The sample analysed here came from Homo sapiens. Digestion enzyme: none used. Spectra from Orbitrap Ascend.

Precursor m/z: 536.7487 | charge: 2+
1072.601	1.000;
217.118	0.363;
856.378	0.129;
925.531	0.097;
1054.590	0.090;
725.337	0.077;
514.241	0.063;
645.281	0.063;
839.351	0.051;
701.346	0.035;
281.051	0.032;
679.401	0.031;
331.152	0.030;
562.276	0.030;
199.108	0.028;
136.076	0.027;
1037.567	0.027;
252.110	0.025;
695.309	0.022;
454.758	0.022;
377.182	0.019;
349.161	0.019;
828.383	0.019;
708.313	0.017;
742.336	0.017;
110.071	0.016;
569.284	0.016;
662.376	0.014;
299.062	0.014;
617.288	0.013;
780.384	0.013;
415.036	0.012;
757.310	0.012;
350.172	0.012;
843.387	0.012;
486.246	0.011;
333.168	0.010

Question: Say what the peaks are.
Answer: 110.07 is H immonium, 136.08 is Y immonium, 199.11 is y2-H2O, 217.12 is y2, 331.15 is b3-H2O, 349.16 is b3, 377.18 is internal NVY, 514.24 is internal HNVY, 562.28 is b5, 708.31 is b6-NH3, 725.34 is b6, 742.34 is internal PHNVYM, 828.38 is a7, 839.35 is b7-NH3, 843.39 is y7-H2O, 856.38 is b7

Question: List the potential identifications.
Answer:
1) NPHNVYMPT: very strong, 99%

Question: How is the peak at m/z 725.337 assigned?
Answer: The signal at m/z 725.337 corresponds to b6, namely the first 6 residues (NPHNVY), charge 1+.

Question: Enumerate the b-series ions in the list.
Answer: b3, b5, b6 and b7.